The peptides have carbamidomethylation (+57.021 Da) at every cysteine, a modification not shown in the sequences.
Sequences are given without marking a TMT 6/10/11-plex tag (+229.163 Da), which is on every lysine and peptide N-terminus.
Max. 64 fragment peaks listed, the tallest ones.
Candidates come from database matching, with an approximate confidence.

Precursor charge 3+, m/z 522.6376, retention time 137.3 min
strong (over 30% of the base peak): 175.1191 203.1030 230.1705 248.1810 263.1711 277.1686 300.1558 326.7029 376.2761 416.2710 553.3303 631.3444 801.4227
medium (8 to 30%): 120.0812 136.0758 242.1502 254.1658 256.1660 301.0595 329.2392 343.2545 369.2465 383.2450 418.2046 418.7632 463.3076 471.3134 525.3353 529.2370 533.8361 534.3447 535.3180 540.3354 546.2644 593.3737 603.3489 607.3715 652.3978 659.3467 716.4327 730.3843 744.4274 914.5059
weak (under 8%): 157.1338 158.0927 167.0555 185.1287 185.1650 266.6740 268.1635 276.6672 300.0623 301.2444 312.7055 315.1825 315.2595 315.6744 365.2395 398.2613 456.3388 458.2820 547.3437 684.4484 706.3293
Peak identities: internal LA-CO = 157.1338, y1-NH3 = 158.0927, y1 = 175.1191, internal LA = 185.1287, cleaved tag = 230.1705, internal LQ = 242.1502, internal LAA = 256.1660, b3-H2O++ = 268.1635, b3++ = 277.1686, a1 = 301.2444, b4++ = 326.7029, b1 = 329.2392, b5++ = 383.2450, b2-H2O = 398.2613, b2 = 416.2710, y4 = 418.2046, b6++ = 418.7632, a3 = 525.3353, y5-NH3 = 529.2370, b3-H2O = 535.3180, y5 = 546.2644, b3 = 553.3303, b4 = 652.3978, y6 = 659.3467, y7 = 730.3843, y8 = 801.4227, y9 = 914.5059
Proposed peptides:
- VSHVLAALQAGN(deam)R (0.98)
Formula: C65[13C]4H117N20[15N]O20
Explained intensity: 52%
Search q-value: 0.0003
Organism: Homo sapiens
Stretches of unproven order: A10-N12

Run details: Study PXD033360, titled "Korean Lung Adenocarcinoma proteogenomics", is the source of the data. Species sampled: Homo sapiens. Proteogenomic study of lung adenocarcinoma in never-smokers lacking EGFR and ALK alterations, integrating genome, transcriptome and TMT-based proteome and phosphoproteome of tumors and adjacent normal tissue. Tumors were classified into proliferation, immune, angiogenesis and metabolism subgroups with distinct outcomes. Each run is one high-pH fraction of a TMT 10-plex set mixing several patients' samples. Conditions of this sample: material: lung tissue; clinical group: never-smoker lung adenocarcinoma without EGFR or ALK alteration; extract: tryptic peptides, high-pH reversed-phase fraction, global proteome; fraction: 22. Proteins were proteolysed with trypsin. For these measurements the instrument was Q Exactive and fragmentation was done by HCD.